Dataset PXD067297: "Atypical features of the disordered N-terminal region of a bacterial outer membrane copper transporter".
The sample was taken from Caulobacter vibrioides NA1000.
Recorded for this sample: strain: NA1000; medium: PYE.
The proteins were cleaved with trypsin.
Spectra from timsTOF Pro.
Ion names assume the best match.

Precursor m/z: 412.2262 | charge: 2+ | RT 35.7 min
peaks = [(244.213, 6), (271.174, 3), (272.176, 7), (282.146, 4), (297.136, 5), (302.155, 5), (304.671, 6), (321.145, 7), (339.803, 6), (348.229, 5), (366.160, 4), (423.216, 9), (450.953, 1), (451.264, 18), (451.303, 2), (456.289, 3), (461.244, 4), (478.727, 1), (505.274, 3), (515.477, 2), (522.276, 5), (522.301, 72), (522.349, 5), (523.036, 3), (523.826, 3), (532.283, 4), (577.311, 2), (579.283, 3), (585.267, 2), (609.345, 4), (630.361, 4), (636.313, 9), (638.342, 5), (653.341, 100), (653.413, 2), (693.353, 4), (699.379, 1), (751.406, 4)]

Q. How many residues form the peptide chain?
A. Number of residues: 7.

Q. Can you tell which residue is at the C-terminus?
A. Arginine (R)

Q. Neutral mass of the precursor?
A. The m/z less the proton mass (1.00728), all multiplied by 2, is 822.438 Da.

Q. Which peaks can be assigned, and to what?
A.
ion	m/z
y3 +YLR	451.264
y4 +A	522.301
y5 +M	653.341
b3 +GLM	302.155
y2-NH3	271.174
y4-NH3	505.274
y5-NH3	636.313

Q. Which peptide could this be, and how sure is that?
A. GLMAYLR (probable, 90%)

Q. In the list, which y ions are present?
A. y3, y4 and y5.

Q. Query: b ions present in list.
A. b3.